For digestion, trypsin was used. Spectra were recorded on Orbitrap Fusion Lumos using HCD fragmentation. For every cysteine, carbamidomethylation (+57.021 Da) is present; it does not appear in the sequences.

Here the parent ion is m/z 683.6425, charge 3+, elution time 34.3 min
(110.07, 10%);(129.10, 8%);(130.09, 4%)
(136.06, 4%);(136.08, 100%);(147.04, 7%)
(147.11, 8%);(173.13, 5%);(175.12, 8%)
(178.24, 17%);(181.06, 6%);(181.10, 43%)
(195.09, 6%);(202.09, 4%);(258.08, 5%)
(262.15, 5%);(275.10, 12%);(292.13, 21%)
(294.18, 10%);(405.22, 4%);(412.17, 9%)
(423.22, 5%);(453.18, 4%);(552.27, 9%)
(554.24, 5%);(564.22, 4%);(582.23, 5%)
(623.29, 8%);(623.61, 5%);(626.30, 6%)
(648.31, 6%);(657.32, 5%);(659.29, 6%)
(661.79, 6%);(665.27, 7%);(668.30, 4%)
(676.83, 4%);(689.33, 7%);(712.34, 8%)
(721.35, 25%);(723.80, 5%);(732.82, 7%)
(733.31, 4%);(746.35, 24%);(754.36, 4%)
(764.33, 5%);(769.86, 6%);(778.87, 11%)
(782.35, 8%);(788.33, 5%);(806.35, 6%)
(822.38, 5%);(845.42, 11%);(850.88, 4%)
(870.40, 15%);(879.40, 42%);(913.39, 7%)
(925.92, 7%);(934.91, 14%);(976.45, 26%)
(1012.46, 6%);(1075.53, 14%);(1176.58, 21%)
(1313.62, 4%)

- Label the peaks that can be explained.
  y(1) +K 147.11, y(2) +F 294.18, y(3) +E 423.22, y(4) +E 552.27, y(5) +H 689.33, y(6) +G 746.35, y(7) +V 845.42, y(8) +M 976.45, y(9) +V 1075.53, y(10) +T 1176.58, y(11) +H 1313.62, y(11)(2+) 657.32, y(13)(2+) +AG 721.35, y(14)(2+) +N(deam) 778.87, y(15)(2+) +S 822.38, y(16)(2+) +G 850.88, y(17)(2+) +G 879.40, b(2) +YQ 292.13, y(1)-H2O 129.10, y(1)-NH3 130.09, y(3)-H2O 405.22, y(11)-H2O(2+) 648.31, y(12)-H2O(2+) 676.83, y(13)-H2O(2+) 712.34, y(14)-H2O(2+) 769.86, y(17)-H2O(2+) 870.40, y(18)-NH3(2+) 934.91, b(2)-NH3 275.10, internal GH 195.09, internal GHEE 453.18, H immonium 110.07, Y immonium 136.08

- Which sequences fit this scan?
  YQGGSN(deam)AGHTVMVGHEEFK [firm]